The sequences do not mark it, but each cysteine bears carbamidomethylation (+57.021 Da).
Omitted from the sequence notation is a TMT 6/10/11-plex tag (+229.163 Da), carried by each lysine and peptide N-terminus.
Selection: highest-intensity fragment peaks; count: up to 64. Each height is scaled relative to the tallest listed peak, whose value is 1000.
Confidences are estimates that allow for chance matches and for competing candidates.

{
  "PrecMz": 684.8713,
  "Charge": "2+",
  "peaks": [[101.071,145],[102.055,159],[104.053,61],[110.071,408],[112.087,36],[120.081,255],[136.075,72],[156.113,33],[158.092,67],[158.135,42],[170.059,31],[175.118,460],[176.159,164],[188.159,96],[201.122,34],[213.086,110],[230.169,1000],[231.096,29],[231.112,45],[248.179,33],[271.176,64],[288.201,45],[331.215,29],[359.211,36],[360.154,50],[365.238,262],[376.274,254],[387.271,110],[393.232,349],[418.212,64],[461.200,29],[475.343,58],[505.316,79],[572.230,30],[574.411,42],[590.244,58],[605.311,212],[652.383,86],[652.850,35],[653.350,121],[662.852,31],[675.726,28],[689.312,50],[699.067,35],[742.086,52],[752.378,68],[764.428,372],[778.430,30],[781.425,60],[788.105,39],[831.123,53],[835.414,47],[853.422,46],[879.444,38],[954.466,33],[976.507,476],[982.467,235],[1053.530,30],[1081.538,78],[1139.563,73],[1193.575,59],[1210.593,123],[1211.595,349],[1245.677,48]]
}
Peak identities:
- y1 +R, 175.118
- y2 +I, 288.201
- y3 +V, 387.271
- y6 +FTE, 764.428
- y8 +PD, 976.507
- b1 +Y, 393.232
- b3 +PD, 605.311
- b4 +F, 752.378
- b5 +T, 853.422
- b6 +E, 982.467
- b7 +V, 1081.538
- y1-NH3, 158.092
- y2-NH3, 271.176
- b5-H2O, 835.414
- a1, 365.238
- int. PD, 213.086
- int. TE, 231.096
- int. PDF, 360.154
- int. PDFT, 461.200
- int. PDFTE, 590.244
- int. PDFTEV, 689.312
- E immonium, 102.055
- R-NH3 immonium, 112.087
- F immonium, 120.081
- Y immonium, 136.075
- cleaved tag, 230.169
Peptide candidates:
1. YPDFTEVIR [0.99]
Calculated mass: 1367.7288 Da
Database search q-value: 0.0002
Source protein: Uncharacterized protein (NEMVEDRAFT_v1g197507, A7RI90)
Position in protein: 89-97
Organism: Nematostella vectensis
Observed mass: 1367.728 Da

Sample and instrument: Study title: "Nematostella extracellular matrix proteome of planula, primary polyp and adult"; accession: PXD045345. organism=Nematostella vectensis. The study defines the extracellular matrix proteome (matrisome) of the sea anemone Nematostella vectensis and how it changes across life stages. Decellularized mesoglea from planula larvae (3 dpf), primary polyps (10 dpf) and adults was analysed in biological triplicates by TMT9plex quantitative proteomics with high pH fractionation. Experimental condition: material: decellularized mesoglea (extracellular matrix). Protein cleavage by trypsin. The experiment used Q Exactive as its mass spectrometer.